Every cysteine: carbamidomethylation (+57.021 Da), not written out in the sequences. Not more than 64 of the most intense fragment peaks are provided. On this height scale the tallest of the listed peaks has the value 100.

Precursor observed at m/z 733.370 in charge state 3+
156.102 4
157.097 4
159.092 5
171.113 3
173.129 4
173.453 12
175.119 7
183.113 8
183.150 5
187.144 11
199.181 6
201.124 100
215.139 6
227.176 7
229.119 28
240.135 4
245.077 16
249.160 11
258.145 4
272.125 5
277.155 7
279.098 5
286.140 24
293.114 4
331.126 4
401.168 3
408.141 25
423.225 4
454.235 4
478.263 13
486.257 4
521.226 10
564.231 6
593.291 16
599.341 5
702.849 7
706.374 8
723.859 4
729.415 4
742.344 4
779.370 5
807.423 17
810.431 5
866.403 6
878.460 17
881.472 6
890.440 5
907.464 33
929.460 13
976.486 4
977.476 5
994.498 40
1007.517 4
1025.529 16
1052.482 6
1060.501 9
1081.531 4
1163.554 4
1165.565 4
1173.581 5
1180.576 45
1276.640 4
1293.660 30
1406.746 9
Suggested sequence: DLGVDEYILWSPTNRYEK - fairly confident
Formula: C100H148N24O32
Theoretical neutral mass: 2197.0691 Da
Share of listed intensity explained: 63%
Protein: DUF4015 domain-containing protein (HMPREF0397_1175, D5RD90)
Residues: 449-466
Organism: Fusobacterium nucleatum
Measured neutral mass: 2197.088 Da
Order not shown by the fragments: D1-L2, V4-Y7, P12-K18
Ions assigned:
a2	201.124
y9	1180.576
y8	994.498
y7	907.464
y10	1293.660
b2	229.119
internal DEY	408.141
b3	286.140
internal DE	245.077
internal YI-CO	249.160
internal DEYI	521.226
y11	1406.746
internal IL	227.176
internal YI	277.155
internal IL-CO	199.181
y7-NH3	890.440
imm. W	159.092
y8-NH3	977.476
internal GVD	272.125
y7++	454.235
a3	258.145
internal EY	293.114
internal GV	157.097
y8-H2O	976.486
y9-NH3	1163.554
y10-NH3	1276.640
internal GVDE	401.168
internal LG	171.113
Likely also present: KEEVLSQDMLFATLDTTTR, charge 3, m/z 733.37; its peaks: y1 175.119, y4 478.263, b4 486.257, y5 593.291, b5 599.341, y6 706.374, y7 807.423, y8 878.460, b8 929.460, y9 1025.529, b9 1060.501, b10 1173.581

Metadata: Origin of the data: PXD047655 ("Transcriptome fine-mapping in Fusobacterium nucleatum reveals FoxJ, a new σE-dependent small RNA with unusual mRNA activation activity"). This sample is of Fusobacterium nucleatum subsp. nucleatum ATCC 23726 origin. Sample conditions: strain: ATCC 23726; material: cells; genome: NZ_CP028109.1. Cleavage enzyme: trypsin. Recorded with HCD fragmentation (instrument: Orbitrap Fusion).